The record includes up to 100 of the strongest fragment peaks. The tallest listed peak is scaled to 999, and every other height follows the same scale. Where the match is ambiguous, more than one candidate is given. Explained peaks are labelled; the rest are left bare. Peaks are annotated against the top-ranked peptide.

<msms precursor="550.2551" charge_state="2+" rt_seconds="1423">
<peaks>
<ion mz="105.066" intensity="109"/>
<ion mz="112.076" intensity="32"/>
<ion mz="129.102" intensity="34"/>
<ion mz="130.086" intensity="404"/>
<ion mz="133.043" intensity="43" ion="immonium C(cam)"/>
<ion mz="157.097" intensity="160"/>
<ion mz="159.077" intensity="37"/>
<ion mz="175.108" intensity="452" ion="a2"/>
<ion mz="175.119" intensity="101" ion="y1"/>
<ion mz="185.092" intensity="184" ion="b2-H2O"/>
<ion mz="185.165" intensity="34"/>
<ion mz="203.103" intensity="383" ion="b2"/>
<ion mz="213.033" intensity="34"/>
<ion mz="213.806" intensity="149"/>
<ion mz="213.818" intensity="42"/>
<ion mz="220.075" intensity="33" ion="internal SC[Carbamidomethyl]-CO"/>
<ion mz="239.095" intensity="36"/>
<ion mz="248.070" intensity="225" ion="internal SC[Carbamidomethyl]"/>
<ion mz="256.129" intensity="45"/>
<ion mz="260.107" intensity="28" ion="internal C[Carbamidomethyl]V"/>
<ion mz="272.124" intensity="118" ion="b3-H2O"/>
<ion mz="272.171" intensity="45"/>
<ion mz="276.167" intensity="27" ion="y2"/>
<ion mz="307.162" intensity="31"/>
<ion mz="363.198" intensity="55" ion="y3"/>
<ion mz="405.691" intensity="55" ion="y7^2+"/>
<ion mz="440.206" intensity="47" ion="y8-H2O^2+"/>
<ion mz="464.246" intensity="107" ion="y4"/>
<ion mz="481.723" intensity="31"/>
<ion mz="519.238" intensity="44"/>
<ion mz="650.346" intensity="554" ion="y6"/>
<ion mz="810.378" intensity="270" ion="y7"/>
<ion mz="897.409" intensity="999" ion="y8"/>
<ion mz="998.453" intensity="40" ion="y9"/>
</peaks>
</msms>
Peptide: TTSC[Carbamidomethyl]VSTSTR 0.99
Modifications: carbamidomethylation on C4; Formula: C41H74N14O19S; Calculated monoisotopic mass: 1098.4975 Da; Intensity explained: 75%; Backbone bonds with an ion: 8 of 9; Organism: Mus musculus; Precursor neutral mass: 1098.496 Da; Order not shown by the fragments: V5-S6

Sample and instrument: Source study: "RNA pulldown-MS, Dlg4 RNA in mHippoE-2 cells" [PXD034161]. Origin (species): Mus musculus. Sample conditions: strain: mHippoE-2; material: hippocampal cell line lysate; extract: RNA pulldown, streptavidin-agarose, biotin elution. Protein digestion was performed with trypsin. Data were collected on Q Exactive HF.